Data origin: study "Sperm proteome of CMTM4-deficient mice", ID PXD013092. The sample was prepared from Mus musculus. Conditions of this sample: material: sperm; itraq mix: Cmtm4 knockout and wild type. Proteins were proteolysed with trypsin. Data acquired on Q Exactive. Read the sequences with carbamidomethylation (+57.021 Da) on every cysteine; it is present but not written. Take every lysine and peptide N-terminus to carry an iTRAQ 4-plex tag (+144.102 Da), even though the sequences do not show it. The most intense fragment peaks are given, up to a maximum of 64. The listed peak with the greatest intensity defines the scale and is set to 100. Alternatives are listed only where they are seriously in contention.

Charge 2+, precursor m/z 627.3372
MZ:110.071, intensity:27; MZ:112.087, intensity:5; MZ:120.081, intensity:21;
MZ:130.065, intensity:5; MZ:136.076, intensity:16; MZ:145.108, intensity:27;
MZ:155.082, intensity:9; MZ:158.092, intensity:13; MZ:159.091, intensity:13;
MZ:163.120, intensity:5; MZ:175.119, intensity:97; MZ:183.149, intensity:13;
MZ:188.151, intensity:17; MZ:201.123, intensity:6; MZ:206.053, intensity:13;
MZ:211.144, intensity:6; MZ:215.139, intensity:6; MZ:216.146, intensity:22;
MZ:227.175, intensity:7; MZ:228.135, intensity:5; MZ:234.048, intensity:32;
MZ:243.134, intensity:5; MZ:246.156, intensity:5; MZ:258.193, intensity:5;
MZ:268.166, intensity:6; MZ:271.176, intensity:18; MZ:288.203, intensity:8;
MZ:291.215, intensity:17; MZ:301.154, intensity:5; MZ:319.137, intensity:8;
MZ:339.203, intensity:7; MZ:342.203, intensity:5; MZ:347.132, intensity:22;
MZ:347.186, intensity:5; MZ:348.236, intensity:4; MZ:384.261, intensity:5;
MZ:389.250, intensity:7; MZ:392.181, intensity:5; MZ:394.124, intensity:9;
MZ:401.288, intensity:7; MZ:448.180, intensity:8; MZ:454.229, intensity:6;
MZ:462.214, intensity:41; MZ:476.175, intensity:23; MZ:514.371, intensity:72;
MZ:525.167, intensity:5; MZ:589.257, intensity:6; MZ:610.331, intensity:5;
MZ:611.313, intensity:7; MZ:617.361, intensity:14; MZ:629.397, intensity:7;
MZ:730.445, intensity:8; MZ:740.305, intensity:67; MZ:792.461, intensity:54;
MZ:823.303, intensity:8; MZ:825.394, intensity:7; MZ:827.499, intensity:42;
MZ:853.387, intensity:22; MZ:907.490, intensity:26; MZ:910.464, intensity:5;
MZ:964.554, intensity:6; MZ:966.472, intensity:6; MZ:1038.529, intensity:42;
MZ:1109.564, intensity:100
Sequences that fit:
* AMDYDLLLR, probability 99%
Monoisotopic mass: 1252.6607 Da | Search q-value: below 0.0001 | Precursor neutral mass: 1252.660 Da | Order not fixed by the main ion series: none
Identified fragments:
MZ:110.071, intensity:27, ann:?; MZ:112.087, intensity:5, ann:immonium R-NH3; MZ:120.081, intensity:21, ann:?;
MZ:130.065, intensity:5, ann:?; MZ:136.076, intensity:16, ann:immonium Y; MZ:145.108, intensity:27, ann:whole tag;
MZ:155.082, intensity:9, ann:?; MZ:158.092, intensity:13, ann:y1-NH3; MZ:159.091, intensity:13, ann:?;
MZ:163.120, intensity:5, ann:?; MZ:175.119, intensity:97, ann:y1; MZ:183.149, intensity:13, ann:?;
MZ:188.151, intensity:17, ann:a1; MZ:201.123, intensity:6, ann:?; MZ:206.053, intensity:13, ann:?;
MZ:211.144, intensity:6, ann:?; MZ:215.139, intensity:6, ann:?; MZ:216.146, intensity:22, ann:b1;
MZ:227.175, intensity:7, ann:int LL; MZ:228.135, intensity:5, ann:?; MZ:234.048, intensity:32, ann:?;
MZ:243.134, intensity:5, ann:?; MZ:246.156, intensity:5, ann:?; MZ:258.193, intensity:5, ann:?;
MZ:268.166, intensity:6, ann:?; MZ:271.176, intensity:18, ann:y2-NH3; MZ:288.203, intensity:8, ann:y2;
MZ:291.215, intensity:17, ann:?; MZ:301.154, intensity:5, ann:?; MZ:319.137, intensity:8, ann:?;
MZ:339.203, intensity:7, ann:?; MZ:342.203, intensity:5, ann:int DLL; MZ:347.132, intensity:22, ann:?;
MZ:347.186, intensity:5, ann:b2; MZ:348.236, intensity:4, ann:?; MZ:384.261, intensity:5, ann:y3-NH3;
MZ:389.250, intensity:7, ann:?; MZ:392.181, intensity:5, ann:int YDL; MZ:394.124, intensity:9, ann:int DYD;
MZ:401.288, intensity:7, ann:y3; MZ:448.180, intensity:8, ann:?; MZ:454.229, intensity:6, ann:?;
MZ:462.214, intensity:41, ann:b3; MZ:476.175, intensity:23, ann:?; MZ:514.371, intensity:72, ann:y4;
MZ:525.167, intensity:5, ann:int MDYD; MZ:589.257, intensity:6, ann:?; MZ:610.331, intensity:5, ann:?;
MZ:611.313, intensity:7, ann:?; MZ:617.361, intensity:14, ann:?; MZ:629.397, intensity:7, ann:y5;
MZ:730.445, intensity:8, ann:?; MZ:740.305, intensity:67, ann:b5; MZ:792.461, intensity:54, ann:y6;
MZ:823.303, intensity:8, ann:?; MZ:825.394, intensity:7, ann:a6; MZ:827.499, intensity:42, ann:?;
MZ:853.387, intensity:22, ann:b6; MZ:907.490, intensity:26, ann:y7; MZ:910.464, intensity:5, ann:?;
MZ:964.554, intensity:6, ann:?; MZ:966.472, intensity:6, ann:b7; MZ:1038.529, intensity:42, ann:y8;
MZ:1109.564, intensity:100, ann:?